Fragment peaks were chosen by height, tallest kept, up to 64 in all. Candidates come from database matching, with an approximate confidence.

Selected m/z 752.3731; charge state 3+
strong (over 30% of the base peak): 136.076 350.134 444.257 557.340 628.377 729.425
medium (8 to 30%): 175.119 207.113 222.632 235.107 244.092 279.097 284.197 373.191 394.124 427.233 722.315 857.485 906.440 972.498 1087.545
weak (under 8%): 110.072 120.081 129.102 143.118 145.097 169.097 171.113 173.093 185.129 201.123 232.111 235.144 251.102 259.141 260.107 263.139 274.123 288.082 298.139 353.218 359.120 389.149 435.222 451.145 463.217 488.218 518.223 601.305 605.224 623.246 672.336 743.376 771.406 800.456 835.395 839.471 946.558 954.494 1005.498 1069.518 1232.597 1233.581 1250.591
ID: AYDLC[Carbamidomethyl]VLAVYDDGATALPATR
Probability correct: 99%
Formula: C99H155N25O33S
Calculated monoisotopic mass: 2254.0940 Da
Matched intensity: 92%
Cleavages seen: 17 of 20
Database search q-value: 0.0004
Annotated peaks: 175.119 = y(1) +R, 444.257 = y(4) +PAT, 222.632 = y(4)^2, 557.340 = y(5) +L, 628.377 = y(6) +A, 729.425 = y(7) +T, 800.456 = y(8) +A, 857.485 = y(9) +G, 972.498 = y(10) +D, 1087.545 = y(11) +D, 1250.591 = y(12) +Y, 235.107 = b(2) +AY, 350.134 = b(3) +D, 463.217 = b(4) +L, 623.246 = b(5) +C[Carbamidomethyl], 722.315 = b(6) +V, 835.395 = b(7) +L, 906.440 = b(8) +A, 1005.498 = b(9) +V, 259.141 = y(2)-NH3, 427.233 = y(4)-NH3, 839.471 = y(9)-H2O, 954.494 = y(10)-H2O, 1069.518 = y(11)-H2O, 1232.597 = y(12)-H2O, 1233.581 = y(12)-NH3, 207.113 = a(2), 435.222 = a(4), 143.118 = AV-CO internal, 145.097 = AT-CO internal, 169.097 = PA internal, 171.113 = AV internal, 173.093 = AT internal, 185.129 = LA internal, 232.111 = C[Carbamidomethyl]V-CO internal, 235.144 = VY-CO internal, 244.092 = DGA internal, 251.102 = YD-CO internal, 260.107 = C[Carbamidomethyl]V internal, 263.139 = VY internal, 274.123 = LC[Carbamidomethyl] internal, 279.097 = YD internal, 284.197 = VLA internal, 288.082 = DDG internal, 353.218 = ALPA internal, 359.120 = DDGA internal, 373.191 = LC[Carbamidomethyl]V internal, 389.149 = DLC[Carbamidomethyl] internal, 394.124 = YDD internal, 451.145 = YDDG internal, 488.218 = DLC[Carbamidomethyl]V internal, 136.076 = imm Y

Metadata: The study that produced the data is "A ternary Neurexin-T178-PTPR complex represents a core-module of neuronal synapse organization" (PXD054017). Organisms in this study: Mus musculus and Rattus norvegicus. Proteins were subjected to digestion with trypsin.